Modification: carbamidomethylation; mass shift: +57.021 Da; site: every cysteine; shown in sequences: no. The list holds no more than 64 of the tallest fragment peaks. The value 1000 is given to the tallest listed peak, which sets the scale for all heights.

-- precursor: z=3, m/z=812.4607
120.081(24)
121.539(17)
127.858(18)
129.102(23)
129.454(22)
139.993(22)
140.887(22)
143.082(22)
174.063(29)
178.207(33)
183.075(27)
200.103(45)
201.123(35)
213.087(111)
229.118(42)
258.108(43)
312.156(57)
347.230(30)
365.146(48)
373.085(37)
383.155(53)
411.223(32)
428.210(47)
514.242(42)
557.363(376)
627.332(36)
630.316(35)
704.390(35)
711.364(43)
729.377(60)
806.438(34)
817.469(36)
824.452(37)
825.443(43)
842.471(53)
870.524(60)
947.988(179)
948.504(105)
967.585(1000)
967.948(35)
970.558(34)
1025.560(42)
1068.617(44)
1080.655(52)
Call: AQETTVVIPDSTLIPDVVPLTVK
Assignment confidence: probable
Modifications: none | Precursor error: +1.3 ppm | Explained intensity: 68% | Protein match: Uncharacterized protein LOC113507609 isoform X1 (LOC113507609, A0A7E5X1H3) | Protein's organism: Trichoplusia ni | Precursor neutral mass: 2434.360 Da | Residues the ladder does not order: A1-Q2, E3-V6, P9-L13, D16-V18, P19-L20, T21-K23
Peak annotations:
120.081(24) ?
121.539(17) ?
127.858(18) ?
129.102(23) y1-H2O
129.454(22) ?
139.993(22) ?
140.887(22) ?
143.082(22) ?
174.063(29) ?
178.207(33) ?
183.075(27) b2-NH3
200.103(45) b2
201.123(35) int(TV)
213.087(111) int(PD)
229.118(42) ?
258.108(43) int(QE)
312.156(57) int(PDV)
347.230(30) y3
365.146(48) ?
373.085(37) ?
383.155(53) ?
411.223(32) int(PDVV)
428.210(47) ?
514.242(42) ?
557.363(376) y5
627.332(36) int(PDSTLI)
630.316(35) b6
704.390(35) ?
711.364(43) b7-H2O
729.377(60) b7
806.438(34) ?
817.469(36) ?
824.452(37) b8-H2O
825.443(43) b8-NH3
842.471(53) b8
870.524(60) y8
947.988(179) ?
948.504(105) ?
967.585(1000) y9
967.948(35) ?
970.558(34) ?
1025.560(42) ?
1068.617(44) ?
1080.655(52) y10

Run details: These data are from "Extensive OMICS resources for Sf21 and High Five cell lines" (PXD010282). Species listed for the study: Spodoptera frugiperda and Trichoplusia ni. Digestion of the proteins employed trypsin. Note that fragments of known charge are reported as if singly charged.